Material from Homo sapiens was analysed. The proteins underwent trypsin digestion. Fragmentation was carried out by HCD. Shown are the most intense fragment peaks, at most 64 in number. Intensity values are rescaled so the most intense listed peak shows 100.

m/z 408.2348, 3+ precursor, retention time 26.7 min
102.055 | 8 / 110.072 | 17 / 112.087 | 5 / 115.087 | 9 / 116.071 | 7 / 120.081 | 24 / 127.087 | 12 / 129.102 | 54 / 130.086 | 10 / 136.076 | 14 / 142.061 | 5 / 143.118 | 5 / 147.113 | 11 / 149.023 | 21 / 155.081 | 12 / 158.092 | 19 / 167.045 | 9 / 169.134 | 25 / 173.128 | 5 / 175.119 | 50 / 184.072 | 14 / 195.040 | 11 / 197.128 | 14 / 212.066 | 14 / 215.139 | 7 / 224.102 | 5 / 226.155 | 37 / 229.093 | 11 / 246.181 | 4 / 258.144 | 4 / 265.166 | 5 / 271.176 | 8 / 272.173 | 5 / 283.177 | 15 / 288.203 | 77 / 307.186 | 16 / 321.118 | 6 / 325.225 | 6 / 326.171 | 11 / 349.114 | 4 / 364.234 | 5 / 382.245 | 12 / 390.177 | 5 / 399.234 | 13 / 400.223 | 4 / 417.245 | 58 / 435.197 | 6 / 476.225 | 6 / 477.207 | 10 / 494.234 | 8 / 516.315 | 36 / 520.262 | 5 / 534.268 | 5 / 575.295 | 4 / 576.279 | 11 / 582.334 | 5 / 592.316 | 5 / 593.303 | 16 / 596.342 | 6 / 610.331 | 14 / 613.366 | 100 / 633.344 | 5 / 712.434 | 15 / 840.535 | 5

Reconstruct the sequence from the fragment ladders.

The precursor sits at m/z 408.2348 with charge 3+, so the neutral mass is 1221.683 Da.

y ions in order from the C-terminus, measured from water plus a proton (19.018):
y1 175.119: +156.101 = R
y2 288.203: +113.084 = L/I
y3 417.245: +129.042 = E
y4 516.315: +99.070 = V
y5 613.366: +97.051 = P
y6 712.434: +99.068 = V
y7 840.535: +128.101 = K
The whole peptide (MH+) lies 382.15 above the last y ion, matching residues not identified by this step

We read the b series from the N-terminus, starting from a proton (1.007):
b2 229.093: +228.086 = perhaps M + P, or N + N (order unknown)
b(n) 610.331: +381.238 = residues not identified by this step

The complement of y 840.535 lies 154.07 from b 229.093: perhaps G + P (order unknown)

Combined: <228.086><154.07>KVPVELR. These steps give only the mass of each gap. Each L may be isoleucine.

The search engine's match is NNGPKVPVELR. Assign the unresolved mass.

228.086 = NN (calculated 228.086)
154.07 = GP (calculated 154.074)
Its calculated mass is 1221.683 Da, and the precursor gives 1221.683.

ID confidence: 99%
What each peak is:
m/z 613.366: y5
m/z 288.203: y2
m/z 417.245: y3
m/z 175.119: y1
m/z 226.155: internal PK
m/z 516.315: y4
m/z 169.134: internal VP-CO
m/z 158.092: y1-NH3
m/z 307.186: y5^2
m/z 593.303: b6-NH3
m/z 712.434: y6
m/z 283.177: internal GPK
m/z 197.128: internal VP
m/z 610.331: b6
m/z 212.066: b2-NH3
m/z 399.234: y3-H2O
m/z 382.245: internal GPKV
m/z 127.087: internal GP-CO
m/z 155.081: internal GP
m/z 326.171: internal PVE
m/z 229.093: b2
m/z 271.176: y2-NH3
m/z 102.055: E immonium
m/z 494.234: b5-NH3
m/z 596.342: y5-NH3
m/z 325.225: internal PKV
m/z 840.535: y7
m/z 112.087: R-NH3 immonium
m/z 582.334: a6
m/z 592.316: b6-H2O
m/z 400.223: y3-NH3